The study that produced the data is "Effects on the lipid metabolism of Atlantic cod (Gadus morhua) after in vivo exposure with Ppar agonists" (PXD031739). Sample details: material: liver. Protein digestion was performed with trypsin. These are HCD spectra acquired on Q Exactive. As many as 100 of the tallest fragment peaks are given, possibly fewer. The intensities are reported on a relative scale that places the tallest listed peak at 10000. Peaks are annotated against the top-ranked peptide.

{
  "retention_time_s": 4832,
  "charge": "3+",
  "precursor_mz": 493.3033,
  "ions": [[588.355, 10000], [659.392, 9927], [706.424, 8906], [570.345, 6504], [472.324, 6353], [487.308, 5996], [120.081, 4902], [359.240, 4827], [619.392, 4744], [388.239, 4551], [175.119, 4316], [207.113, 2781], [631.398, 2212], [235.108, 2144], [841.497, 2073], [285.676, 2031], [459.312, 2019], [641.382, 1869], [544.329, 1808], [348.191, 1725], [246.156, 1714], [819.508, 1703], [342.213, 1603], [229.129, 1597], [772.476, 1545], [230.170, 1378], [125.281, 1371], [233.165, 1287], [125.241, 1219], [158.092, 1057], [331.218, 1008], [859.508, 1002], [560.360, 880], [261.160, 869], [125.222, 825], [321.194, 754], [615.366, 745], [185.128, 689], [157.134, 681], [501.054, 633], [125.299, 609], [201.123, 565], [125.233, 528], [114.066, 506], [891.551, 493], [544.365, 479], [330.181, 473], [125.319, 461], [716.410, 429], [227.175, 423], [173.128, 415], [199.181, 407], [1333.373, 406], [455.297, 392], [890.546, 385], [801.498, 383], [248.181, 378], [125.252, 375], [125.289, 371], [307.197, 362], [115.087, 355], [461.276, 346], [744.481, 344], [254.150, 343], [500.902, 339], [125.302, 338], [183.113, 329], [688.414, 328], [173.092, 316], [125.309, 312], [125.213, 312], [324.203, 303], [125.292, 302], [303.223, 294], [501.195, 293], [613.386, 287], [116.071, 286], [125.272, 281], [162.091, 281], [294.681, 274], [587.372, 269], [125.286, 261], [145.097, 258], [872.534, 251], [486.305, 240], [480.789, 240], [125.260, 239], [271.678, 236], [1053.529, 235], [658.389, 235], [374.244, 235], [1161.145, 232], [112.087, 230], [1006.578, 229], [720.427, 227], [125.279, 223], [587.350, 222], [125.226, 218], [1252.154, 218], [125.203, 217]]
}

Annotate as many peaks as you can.
175.119 y1, 246.156 y2, 359.240 y3, 472.324 y4, 619.392 y5, 706.424 y6, 819.508 y7, 890.546 y8, 331.218 b1, 388.239 b2, 487.308 b3, 588.355 b4, 659.392 b5, 772.476 b6, 859.508 b7, 1006.578 b8, 158.092 y1-NH3, 229.129 y2-NH3, 342.213 y3-NH3, 455.297 y4-NH3, 688.414 y6-H2O, 801.498 y7-H2O, 872.534 y8-H2O, 570.345 b4-H2O, 641.382 b5-H2O, 841.497 b7-H2O, 303.223 a1, 459.312 a3, 560.360 a4, 631.398 a5, 744.481 a6, 145.097 int TA-CO, 157.134 int AL-CO, 173.092 int TA, 173.128 int VT-CO, 183.113 int VT-H2O, 185.128 int AL, 199.181 int IL-CO, 201.123 int VT, 207.113 int SF-CO, 227.175 int IL, 233.165 int FI-CO, 235.108 int SF, 261.160 int FI, 330.181 int LSF-H2O, 348.191 int LSF, 374.244 int FIL, 461.276 int LSFI, 112.087 imm R-NH3, 120.081 imm F, 230.170 cleaved tag

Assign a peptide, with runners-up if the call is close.
(tmt)-TGVTALSFILAR (confidence 0.99)

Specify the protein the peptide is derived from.
carbonyl reductase (NADPH) (cbr1, A0A8C5CH23), residues 236 to 247.

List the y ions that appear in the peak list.
y1, y2, y3, y4, y5, y6, y7 and y8.